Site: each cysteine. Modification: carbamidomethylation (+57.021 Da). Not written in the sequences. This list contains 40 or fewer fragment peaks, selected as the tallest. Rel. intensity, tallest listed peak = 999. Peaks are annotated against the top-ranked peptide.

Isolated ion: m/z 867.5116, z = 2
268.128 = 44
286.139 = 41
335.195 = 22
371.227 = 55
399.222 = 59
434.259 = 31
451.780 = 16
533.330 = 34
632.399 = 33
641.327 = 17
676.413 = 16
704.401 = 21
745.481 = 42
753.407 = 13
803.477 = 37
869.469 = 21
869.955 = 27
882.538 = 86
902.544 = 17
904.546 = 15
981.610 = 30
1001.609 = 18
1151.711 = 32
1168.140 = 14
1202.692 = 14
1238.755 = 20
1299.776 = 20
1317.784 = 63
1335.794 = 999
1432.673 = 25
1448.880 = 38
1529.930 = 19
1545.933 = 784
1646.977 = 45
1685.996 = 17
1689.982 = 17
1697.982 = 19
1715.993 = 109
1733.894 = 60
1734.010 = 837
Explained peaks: {"335.195": "y3+ +TSK", "434.259": "y4+ +V", "533.330": "y5+ +V", "632.399": "y6+ +V", "745.481": "y7+ +L", "882.538": "y8+ +H", "981.610": "y9+ +V", "1151.711": "y11+ +GL", "1238.755": "y12+ +S", "1335.794": "y13+ +P", "1448.880": "y14+ +L", "1545.933": "y15+ +P", "1646.977": "y16+ +T", "286.139": "b3+ +STP", "399.222": "b4+ +L", "753.407": "b8+", "1317.784": "y13-H2O+", "268.128": "b3-H2O+", "371.227": "a4+", "1734.010": "p+"}
Rank 1: STPLPSGLVHLVVVTSK - 99%
PTMs: none; Elemental formula: C79H136N20O23; Calculated mass: 1733.0087 Da; Mass error: -0.0 ppm; Intensity explained: 86%; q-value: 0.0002; Taxon: Mus musculus; Neutral mass: 1733.009 Da

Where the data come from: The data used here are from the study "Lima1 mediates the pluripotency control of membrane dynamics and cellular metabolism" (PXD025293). Species of origin: Mus musculus. Recorded for this sample: treatment: proximity-dependent biotinylation of Lima1 interactors; extract: anti-biotin antibody enrichment of biotinylated peptides. Protease: trypsin. These spectra were measured on timsTOF Pro. Processing: isotope clusters collapsed and converted to charge 1; other peaks left as measured.